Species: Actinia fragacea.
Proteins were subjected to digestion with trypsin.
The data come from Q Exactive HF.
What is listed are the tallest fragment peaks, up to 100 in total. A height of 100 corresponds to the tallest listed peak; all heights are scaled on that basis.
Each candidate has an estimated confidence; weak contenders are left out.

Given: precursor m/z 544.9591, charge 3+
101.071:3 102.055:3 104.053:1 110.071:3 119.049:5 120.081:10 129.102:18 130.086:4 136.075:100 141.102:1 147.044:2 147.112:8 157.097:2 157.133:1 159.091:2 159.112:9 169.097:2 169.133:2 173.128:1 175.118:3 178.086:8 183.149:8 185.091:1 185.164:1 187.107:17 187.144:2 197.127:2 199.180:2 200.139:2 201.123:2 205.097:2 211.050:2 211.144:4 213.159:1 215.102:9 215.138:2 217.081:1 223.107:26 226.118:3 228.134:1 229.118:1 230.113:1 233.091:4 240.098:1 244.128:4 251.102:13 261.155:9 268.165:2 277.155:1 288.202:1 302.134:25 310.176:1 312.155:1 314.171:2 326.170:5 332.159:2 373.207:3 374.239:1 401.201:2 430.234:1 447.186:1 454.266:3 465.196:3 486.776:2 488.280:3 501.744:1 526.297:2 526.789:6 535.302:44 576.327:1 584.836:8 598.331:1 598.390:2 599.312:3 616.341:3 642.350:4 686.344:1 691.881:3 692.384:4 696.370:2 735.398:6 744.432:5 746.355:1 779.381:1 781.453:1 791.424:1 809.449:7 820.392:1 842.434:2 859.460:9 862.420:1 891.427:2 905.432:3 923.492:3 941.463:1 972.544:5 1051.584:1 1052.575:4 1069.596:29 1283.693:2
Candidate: YSVDVPLDKQNINK (99%)
Modified residues: none
Calculated mass: 1631.8519 Da
Precursor mass error: +2.2 ppm
Cleavages seen: 13 of 13
Explained peaks:
Imm-Q 101.071
y1-H2O 129.102
y1-NH3 130.086
Imm-Y 136.075
y1 147.112
int. SV-CO 159.112
int. SV-H2O 169.097
int. VP-CO 169.133
int. PL-CO 183.149
int. SV 187.107
int. VP 197.127
int. NI-CO 200.139
int. LD-CO 201.123
int. PL 211.144
int. VD 215.102
a2 223.107
int. NI 228.134
int. LD 229.118
b2-H2O 233.091
y2-NH3 244.128
b2 251.102
y2 261.155
int. SVD 302.134
int. DVP 312.155
int. VDV 314.171
int. PLD 326.170
b3-H2O 332.159
y3 374.239
int. SVDV 401.201
y7 2+ 430.234
b4-H2O 447.186
int. PLDK 454.266
b4 465.196
y8 2+ 486.776
y4 488.280
y9-H2O 2+ 526.297
y9-NH3 2+ 526.789
y9 2+ 535.302
y10-NH3 2+ 576.327
y10 2+ 584.836
y5-NH3 599.312
y5 616.341
y11 2+ 642.350
y12 2+ 691.881
y12 2+ isotope 692.384
y13 2+ 735.398
y6 744.432
y7-NH3 842.434
y7 859.460
y8 972.544
y9-H2O 1051.584
y9-NH3 1052.575
y9 1069.596
y11 1283.693